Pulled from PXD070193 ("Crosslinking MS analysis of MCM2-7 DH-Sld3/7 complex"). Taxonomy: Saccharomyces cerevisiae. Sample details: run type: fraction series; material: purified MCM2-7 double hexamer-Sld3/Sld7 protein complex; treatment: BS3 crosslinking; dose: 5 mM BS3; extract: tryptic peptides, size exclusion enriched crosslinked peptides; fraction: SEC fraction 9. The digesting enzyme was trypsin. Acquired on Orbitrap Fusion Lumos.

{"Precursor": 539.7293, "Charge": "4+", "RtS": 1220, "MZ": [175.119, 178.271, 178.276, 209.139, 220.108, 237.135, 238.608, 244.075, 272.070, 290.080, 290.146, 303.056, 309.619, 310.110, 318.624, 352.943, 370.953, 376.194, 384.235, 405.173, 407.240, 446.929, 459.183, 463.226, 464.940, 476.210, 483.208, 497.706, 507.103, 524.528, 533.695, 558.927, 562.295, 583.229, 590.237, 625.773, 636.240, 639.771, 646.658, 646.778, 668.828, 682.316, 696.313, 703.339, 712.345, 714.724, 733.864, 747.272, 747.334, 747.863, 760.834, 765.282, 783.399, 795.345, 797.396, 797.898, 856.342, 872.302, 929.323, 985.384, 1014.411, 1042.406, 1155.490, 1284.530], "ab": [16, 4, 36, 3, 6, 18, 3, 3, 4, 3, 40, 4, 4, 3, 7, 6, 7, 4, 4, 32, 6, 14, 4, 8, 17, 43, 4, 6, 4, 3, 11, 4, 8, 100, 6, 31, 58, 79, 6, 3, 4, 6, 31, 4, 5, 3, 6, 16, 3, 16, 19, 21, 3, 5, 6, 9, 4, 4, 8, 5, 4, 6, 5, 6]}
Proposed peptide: VHK(+42.01)EC(+57.02)C(+57.02)HGDLLEC(+57.02)ADDR
Match probability: 0.90
Runners-up: -
Mods: acetylation on K3, carbamidomethylation on C5, carbamidomethylation on C6 and carbamidomethylation on C13 | Formula: C85H134N28O32S3 | Theoretical neutral mass: 2154.8881 Da | Precursor error: -0.0 ppm | Explained intensity: 63% | Backbone bonds with an ion: 12 of 16 | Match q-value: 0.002 | Protein's organism: Bos taurus | Stretches of unproven order: V1-H2, E4-C5, H7-D9
Fragment annotation:
175.119,y(1)
290.146,y(2)
405.173,y(3)
476.210,y(4)
238.608,y(4)^2
636.240,y(5)
318.624,y(5)^2
765.282,y(6)
237.135,b(2)
407.240,b(3)
696.313,b(5)
856.342,b(6)
583.229,b(9)^2
639.771,b(10)^2
760.834,b(12)^2
459.183,y(4)-NH3
309.619,y(5)-H2O^2
310.110,y(5)-NH3^2
747.272,y(6)-H2O
209.139,a(2)
272.070,internal-EC(+57.02)-H2O
290.080,internal-EC(+57.02)